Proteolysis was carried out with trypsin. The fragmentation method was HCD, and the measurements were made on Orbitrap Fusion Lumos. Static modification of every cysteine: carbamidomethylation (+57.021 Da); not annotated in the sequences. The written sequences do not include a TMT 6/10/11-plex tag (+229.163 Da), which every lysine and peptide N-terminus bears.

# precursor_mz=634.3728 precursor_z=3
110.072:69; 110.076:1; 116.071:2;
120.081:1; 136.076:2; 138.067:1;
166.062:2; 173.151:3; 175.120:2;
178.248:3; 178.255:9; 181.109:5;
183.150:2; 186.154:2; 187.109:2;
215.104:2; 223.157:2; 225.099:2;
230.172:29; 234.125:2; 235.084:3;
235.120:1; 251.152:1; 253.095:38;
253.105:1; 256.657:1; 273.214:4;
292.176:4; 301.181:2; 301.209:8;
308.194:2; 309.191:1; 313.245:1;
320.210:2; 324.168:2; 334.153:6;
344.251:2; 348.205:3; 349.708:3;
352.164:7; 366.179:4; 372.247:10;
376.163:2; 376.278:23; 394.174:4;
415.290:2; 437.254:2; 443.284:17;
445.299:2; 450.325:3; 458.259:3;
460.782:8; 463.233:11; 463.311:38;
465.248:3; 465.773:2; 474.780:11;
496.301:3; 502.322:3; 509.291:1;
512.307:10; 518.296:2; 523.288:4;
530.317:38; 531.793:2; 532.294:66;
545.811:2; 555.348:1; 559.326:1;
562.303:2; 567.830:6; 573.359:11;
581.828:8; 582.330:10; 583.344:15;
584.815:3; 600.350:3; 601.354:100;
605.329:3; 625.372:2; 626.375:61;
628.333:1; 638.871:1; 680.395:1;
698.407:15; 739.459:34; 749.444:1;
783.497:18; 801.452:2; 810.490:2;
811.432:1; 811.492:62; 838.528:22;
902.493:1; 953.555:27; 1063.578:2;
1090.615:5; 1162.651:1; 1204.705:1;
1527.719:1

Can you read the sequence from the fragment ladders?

The precursor has m/z 634.3728 and charge 3+, which gives a neutral mass of 1900.097 Da.

y-ion ladder, read starting at the C-terminus, from H2O plus a proton (19.018):
y1 376.278: +357.260 = K(+229.16)
y2 463.311: +87.033 = S
y3 626.375: +163.064 = Y
y4 739.459: +113.084 = L/I
y5 838.528: +99.069 = V
y6 953.555: +115.027 = D
y7 1090.615: +137.060 = H
Last y -> MH+ (whole peptide): 810.49 = residues not identified by this step

b series, read from the N-terminus, starting from a proton (1.007):
b1 301.209: +300.202 = A with the terminal +229.16
b2 372.247: +71.038 = A
b3 443.284: +71.037 = A
b4 530.317: +87.033 = S
b5 601.354: +71.037 = A
b6 698.407: +97.053 = P
b7 811.492: +113.085 = L/I
b9 1063.578: +252.086 = a gap consistent with D + H
b10 1162.651: +99.073 = V

Peptide: AAASAPLHDVIYSK | calculated mass: 1900.082 Da. Caveat: nothing in these steps tells L from I.

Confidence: near certain
Peak annotations:
immonium H 110.072
immonium Y 136.076
internal DV-CO 187.109
internal DV 215.104
y2-H2O^2 223.157
internal HD-CO 225.099
whole tag 230.172
internal LH 251.152
internal HD 253.095
a1 273.214
b1 301.209
a2 344.251
internal PLH 348.205
internal HDV 352.164
internal LHD 366.179
b2 372.247
y1 376.278
a3 415.290
b3 443.284
y2-H2O 445.299
internal PLHD 463.233
y2 463.311
internal LHDV 465.248
b8-H2O^2 465.773
b8^2 474.780
a4 502.322
b4-H2O 512.307
b9-H2O^2 523.288
b4 530.317
b9^2 532.294
y7^2 545.811
internal PLHDV 562.303
a5 573.359
b10^2 581.828
b10^2 iso1 582.330
b5-H2O 583.344
b5 601.354
y3 626.375
b6-H2O 680.395
b6 698.407
y4 739.459
a7 783.497
b7 811.492
y5 838.528
y6 953.555
b9 1063.578
y7 1090.615
b10 1162.651